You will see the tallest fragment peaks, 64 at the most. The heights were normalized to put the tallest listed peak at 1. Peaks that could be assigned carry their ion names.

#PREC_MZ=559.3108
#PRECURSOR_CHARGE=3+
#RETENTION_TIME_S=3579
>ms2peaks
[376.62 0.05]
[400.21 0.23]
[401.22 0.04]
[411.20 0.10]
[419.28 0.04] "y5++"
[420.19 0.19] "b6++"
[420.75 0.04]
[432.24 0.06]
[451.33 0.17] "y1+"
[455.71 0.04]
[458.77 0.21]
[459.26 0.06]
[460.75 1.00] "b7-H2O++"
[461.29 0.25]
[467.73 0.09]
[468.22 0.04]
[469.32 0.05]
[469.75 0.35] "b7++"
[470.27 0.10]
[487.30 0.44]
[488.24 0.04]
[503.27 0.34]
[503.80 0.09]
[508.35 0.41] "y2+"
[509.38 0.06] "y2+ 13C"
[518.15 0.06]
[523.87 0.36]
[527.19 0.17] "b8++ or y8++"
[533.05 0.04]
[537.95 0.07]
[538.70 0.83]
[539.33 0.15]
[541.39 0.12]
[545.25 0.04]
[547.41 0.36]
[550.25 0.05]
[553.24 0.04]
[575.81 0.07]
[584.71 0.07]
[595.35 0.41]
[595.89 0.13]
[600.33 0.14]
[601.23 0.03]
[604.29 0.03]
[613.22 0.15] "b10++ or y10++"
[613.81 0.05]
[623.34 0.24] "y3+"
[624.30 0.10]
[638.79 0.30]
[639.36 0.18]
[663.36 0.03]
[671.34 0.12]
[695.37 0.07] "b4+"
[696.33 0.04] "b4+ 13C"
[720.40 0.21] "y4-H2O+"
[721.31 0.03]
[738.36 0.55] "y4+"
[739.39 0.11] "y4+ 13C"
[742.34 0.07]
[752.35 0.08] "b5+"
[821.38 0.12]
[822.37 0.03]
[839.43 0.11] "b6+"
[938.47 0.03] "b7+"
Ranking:
* (tmtpro)-FATAGSVDDGK(tmtpro) - 99%
Formula: C61[13C]14H120N14[15N]4O24
Bond coverage: 7 of 10
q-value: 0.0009
Observed mass: 1674.911 Da

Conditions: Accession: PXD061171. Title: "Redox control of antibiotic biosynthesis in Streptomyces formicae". The specimen is from Streptomyces formicae. enzyme=trypsin. The mass spectrometer used was Orbitrap Eclipse, with CID as the fragmentation method. The fragment scans are low resolution (about ±0.5 m/z).